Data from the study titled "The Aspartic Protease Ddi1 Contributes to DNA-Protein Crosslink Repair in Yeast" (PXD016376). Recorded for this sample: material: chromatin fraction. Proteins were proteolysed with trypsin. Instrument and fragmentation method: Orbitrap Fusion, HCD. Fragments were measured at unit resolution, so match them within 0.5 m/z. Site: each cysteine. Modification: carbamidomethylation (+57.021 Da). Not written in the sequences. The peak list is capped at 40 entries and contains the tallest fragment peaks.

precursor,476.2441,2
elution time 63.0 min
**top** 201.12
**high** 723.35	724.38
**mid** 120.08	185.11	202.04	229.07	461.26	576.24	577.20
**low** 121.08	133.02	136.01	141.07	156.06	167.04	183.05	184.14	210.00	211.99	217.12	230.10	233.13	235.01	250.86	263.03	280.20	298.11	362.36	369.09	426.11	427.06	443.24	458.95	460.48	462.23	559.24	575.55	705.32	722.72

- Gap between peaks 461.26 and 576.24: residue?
  The distance between the peaks is 114.98, which fits the residue mass of aspartate (D), 115.03.

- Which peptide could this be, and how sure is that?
  DIFDYIR[Label:13C(6)15N(4)] (99%)

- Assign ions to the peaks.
  120.08 = immonium F | 136.01 = immonium Y | 185.11 = y1 | 201.12 = a2 | 229.07 = b2 | 280.20 = y2-H2O | 298.11 = y2 | 443.24 = y3-H2O | 461.26 = y3 | 462.23 = y3 isotope | 576.24 = y4 | 577.20 = y4 isotope | 705.32 = y5-H2O | 723.35 = y5 | 724.38 = y5 isotope

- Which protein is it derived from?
  Phosphoribomutase (PRM15, Q03262), residues 497 to 503.